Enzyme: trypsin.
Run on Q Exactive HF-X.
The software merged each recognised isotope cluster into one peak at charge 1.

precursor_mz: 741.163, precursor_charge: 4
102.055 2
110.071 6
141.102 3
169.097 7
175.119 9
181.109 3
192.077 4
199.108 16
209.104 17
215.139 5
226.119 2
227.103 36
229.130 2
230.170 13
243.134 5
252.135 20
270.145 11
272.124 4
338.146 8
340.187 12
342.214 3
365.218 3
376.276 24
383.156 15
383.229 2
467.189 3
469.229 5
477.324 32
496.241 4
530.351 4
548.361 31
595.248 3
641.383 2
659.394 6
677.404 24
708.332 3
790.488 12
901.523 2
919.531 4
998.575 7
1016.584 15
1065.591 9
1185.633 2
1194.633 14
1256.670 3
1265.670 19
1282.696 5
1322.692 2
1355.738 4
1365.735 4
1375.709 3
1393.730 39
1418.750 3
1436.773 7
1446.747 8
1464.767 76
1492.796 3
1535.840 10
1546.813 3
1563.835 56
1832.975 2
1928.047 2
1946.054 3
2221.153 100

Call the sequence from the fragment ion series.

A precursor at m/z 741.163 with charge 4+ means a neutral mass of 2960.623 Da.

The y series goes from the C-terminus, and its starting value is water plus a proton (19.018):
y1 376.276: +357.258 = K(+229.16)
y2 477.324: +101.048 = T
y3 548.361: +71.037 = A
y4 677.404: +129.043 = E
y5 790.488: +113.084 = L/I
y6 919.531: +129.043 = E
y7 1016.584: +97.053 = P
Remainder from the last y ion to MH+: 1945.05 = a gap, not read here

Here is the b series, read from the N-terminus and starting from a proton (1.007):
b2 209.104: +208.097 = possibly A + H
b3 338.146: +129.042 = E
b4 467.189: +129.043 = E
b5 595.248: +128.059 = Q
b6 708.332: +113.084 = L/I
b7 1065.591: +357.259 = K(+229.16)
b8 1194.633: +129.042 = E
b9 1265.670: +71.037 = A
b10 1393.730: +128.060 = Q
b11 1464.767: +71.037 = A
b12 1563.835: +99.068 = V
b 1832.975: +269.140 = a gap, not read here
b 1946.054: +113.079 = L/I

Putting the steps together: <208.097>EEQLK(tmt)EAQAV<269.140>LPELEATK(tmt). This is not a full sequence. Each L may be isoleucine.

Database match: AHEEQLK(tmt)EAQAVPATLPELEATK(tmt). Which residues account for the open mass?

208.097 = AH (calculated 208.096)
269.140 = PAT (calculated 269.138)
Total: 2960.622 Da calculated, 2960.623 Da from the precursor.

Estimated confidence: very strong
Ion assignments: 376.276 [y1+]; 477.324 [y2+]; 548.361 [y3+]; 677.404 [y4+]; 790.488 [y5+]; 919.531 [y6+]; 1016.584 [y7+]; 209.104 [b2+]; 338.146 [b3+]; 467.189 [b4+]; 595.248 [b5+]; 708.332 [b6+]; 1065.591 [b7+]; 1194.633 [b8+]; 1265.670 [b9+]; 1393.730 [b10+]; 1464.767 [b11+]; 1563.835 [b12+]; 1832.975 [b15+]; 1946.054 [b16+]; 530.351 [y3-H2O+]; 659.394 [y4-H2O+]; 901.523 [y6-H2O+]; 998.575 [y7-H2O+]; 1375.709 [b10-H2O+]; 1446.747 [b11-H2O+]; 1546.813 [b12-NH3+]; 1928.047 [b16-H2O+]; 181.109 [a2+]; 1365.735 [a10+]; 1436.773 [a11+]; 1535.840 [a12+]; 141.102 [internal PA-CO]; 169.097 [internal PA]; 199.108 [internal PE-CO]; 215.139 [internal TL]; 227.103 [internal PE]; 243.134 [internal EL]; 252.135 [internal PAT-H2O]; 270.145 [internal PAT]; 340.187 [internal LPE]; 383.229 [internal PATL]; 469.229 [internal PELE]; 102.055 [E immonium]; 110.071 [H immonium]; 230.170 [tag ion]